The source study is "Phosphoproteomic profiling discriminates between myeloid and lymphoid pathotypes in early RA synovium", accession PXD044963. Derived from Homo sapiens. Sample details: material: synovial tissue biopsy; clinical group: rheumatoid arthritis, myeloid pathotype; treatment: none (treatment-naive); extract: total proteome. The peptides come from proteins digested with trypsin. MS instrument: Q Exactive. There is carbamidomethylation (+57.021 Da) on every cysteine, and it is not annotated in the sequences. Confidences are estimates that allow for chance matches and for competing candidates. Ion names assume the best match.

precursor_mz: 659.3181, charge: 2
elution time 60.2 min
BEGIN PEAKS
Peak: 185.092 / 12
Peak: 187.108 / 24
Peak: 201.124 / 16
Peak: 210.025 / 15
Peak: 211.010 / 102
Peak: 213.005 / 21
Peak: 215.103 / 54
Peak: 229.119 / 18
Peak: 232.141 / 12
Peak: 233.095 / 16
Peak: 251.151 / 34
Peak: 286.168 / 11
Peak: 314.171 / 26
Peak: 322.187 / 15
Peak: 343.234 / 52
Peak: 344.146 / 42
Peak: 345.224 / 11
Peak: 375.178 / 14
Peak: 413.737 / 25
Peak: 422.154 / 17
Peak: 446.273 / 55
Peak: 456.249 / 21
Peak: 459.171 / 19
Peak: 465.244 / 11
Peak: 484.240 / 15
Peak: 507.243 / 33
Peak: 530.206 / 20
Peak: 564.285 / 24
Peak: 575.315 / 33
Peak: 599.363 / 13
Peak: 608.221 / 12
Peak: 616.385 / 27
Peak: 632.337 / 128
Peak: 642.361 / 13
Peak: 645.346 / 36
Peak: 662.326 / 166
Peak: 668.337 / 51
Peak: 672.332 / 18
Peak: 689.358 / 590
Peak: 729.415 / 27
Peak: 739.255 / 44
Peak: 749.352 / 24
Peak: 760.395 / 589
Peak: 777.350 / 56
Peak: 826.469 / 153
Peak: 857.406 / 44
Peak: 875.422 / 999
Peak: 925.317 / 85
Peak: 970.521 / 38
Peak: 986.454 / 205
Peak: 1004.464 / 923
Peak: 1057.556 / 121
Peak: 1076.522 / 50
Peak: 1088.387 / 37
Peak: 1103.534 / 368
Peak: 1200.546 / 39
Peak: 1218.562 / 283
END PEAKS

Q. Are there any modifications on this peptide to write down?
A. Yes; deamidation on N2.

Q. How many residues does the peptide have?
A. Number of residues: 13.

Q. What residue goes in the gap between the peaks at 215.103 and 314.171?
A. The separation is 99.068, consistent with valine (V) at residue mass 99.068.

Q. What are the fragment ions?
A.
m/z 187.108: a2
m/z 201.124: int VE-CO
m/z 215.103: b2
m/z 229.119: int VE
m/z 232.141: y2
m/z 314.171: b3
m/z 344.146: int N(deam)VE
m/z 345.224: y3
m/z 446.273: y4
m/z 459.171: int N(deam)VED
m/z 575.315: y5
m/z 632.337: y6
m/z 672.332: y7-NH3
m/z 689.358: y7
m/z 760.395: y8
m/z 857.406: y9-H2O
m/z 875.422: y9
m/z 986.454: y10-H2O
m/z 1004.464: y10
m/z 1103.534: y11
m/z 1200.546: y12-H2O
m/z 1218.562: y12

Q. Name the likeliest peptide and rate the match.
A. VN(deam)VEDAGGETLGR
Confidence: 99%

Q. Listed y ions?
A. y2, y3, y4, y5, y6, y7, y8, y9, y10, y11 and y12.

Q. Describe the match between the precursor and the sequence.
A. The theoretical value, m/z 659.3177, yields a relative error of +0.6 ppm.

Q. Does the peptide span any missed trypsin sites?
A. No site was missed.